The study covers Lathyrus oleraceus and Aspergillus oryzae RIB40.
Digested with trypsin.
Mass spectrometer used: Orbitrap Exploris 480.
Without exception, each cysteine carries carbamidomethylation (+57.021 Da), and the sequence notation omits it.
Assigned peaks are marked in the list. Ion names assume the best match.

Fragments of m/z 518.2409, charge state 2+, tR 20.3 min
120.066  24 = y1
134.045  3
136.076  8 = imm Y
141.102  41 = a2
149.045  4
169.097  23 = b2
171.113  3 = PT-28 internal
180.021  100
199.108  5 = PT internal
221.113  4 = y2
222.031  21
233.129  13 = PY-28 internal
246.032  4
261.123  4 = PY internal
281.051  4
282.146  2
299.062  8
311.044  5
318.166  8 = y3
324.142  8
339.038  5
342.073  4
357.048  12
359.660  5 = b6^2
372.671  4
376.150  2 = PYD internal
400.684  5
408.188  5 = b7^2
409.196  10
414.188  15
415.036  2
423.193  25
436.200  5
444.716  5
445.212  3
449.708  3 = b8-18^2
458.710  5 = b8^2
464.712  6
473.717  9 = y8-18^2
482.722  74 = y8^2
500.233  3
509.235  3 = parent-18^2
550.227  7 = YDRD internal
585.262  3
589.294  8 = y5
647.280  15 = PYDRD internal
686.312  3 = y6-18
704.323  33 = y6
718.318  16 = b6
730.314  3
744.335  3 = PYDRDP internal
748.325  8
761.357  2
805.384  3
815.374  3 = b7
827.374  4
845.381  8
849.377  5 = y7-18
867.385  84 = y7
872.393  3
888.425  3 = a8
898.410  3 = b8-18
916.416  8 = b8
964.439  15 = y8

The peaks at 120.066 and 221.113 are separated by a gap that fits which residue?
gap=101.047; residue=threonine (T); residue mass=101.048

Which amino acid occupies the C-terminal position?
T, threonine.

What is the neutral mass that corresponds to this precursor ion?
It comes to 1034.467 Da, via (m/z − 1.00728) × 2.

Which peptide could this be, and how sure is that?
1. APYDRDPTT, probability 0.99

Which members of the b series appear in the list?
b2, b6, b7 and b8.

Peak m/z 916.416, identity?
The identity of the m/z 916.416 peak is b8: the first 8 residues (APYDRDPT), charge 1+.